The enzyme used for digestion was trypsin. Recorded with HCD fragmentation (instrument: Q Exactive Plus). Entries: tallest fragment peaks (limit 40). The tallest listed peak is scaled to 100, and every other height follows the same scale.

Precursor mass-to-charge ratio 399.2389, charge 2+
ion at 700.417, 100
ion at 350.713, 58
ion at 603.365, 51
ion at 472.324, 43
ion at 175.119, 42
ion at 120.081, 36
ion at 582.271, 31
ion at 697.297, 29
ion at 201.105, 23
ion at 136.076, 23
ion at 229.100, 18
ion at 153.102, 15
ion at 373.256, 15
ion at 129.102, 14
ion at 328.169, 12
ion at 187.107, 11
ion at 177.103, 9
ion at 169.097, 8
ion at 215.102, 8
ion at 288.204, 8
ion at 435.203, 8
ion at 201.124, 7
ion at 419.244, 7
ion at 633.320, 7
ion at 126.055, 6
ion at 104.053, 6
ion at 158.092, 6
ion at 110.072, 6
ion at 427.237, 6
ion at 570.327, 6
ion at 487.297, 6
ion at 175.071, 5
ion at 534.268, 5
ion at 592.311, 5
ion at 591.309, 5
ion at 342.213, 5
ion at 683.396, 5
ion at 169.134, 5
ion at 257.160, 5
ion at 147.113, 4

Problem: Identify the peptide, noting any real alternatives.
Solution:
1. PPMVVVR: 0.99

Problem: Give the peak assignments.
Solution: 175.119: y1; 373.256: y3; 472.324: y4; 603.365: y5; 700.417: y6; 350.713: y6 2+; 158.092: y1-NH3; 257.160: y2-NH3; 683.396: y6-NH3; 177.103: b2-H2O; 201.105: int. PM-CO; 229.100: int. PM; 328.169: int. PMV; 427.237: int. PMVV; 104.053: imm(M)